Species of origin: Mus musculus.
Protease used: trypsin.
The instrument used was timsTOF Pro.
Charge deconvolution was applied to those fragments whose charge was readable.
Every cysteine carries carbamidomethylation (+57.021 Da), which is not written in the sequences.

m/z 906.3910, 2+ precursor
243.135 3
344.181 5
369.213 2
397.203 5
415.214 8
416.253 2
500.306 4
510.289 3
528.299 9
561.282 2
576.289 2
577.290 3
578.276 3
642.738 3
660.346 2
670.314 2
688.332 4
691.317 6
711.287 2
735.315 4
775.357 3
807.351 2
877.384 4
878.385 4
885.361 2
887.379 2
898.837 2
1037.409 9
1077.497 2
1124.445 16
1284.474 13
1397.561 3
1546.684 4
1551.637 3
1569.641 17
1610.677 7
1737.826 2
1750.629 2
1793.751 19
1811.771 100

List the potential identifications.
LETALCSCADDCLQR
Est. probability: 99%
Also possible: none in contention

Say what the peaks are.
y3 at 416.25, y4 at 576.29, y5 at 691.32, y7 at 877.38, y8 at 1037.41, y9 at 1124.45, y10 at 1284.47, y10^2 at 642.74, y11 at 1397.56, y13 at 1569.64, b2 at 243.14, b3 at 344.18, b4 at 415.21, b5 at 528.30, b6 at 688.33, b7 at 775.36, y13-18 at 1551.64, b4-18 at 397.20, b5-18 at 510.29, b6-18 at 670.31, a5 at 500.31, prec at 1811.77, y7 iso1 at 878.39

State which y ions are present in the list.
y3, y4, y5, y7, y8, y9, y10, y11 and y13.

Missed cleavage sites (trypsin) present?
None.

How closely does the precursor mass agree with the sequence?
Referenced to the computed m/z of 906.3897, the error is +1.5 ppm.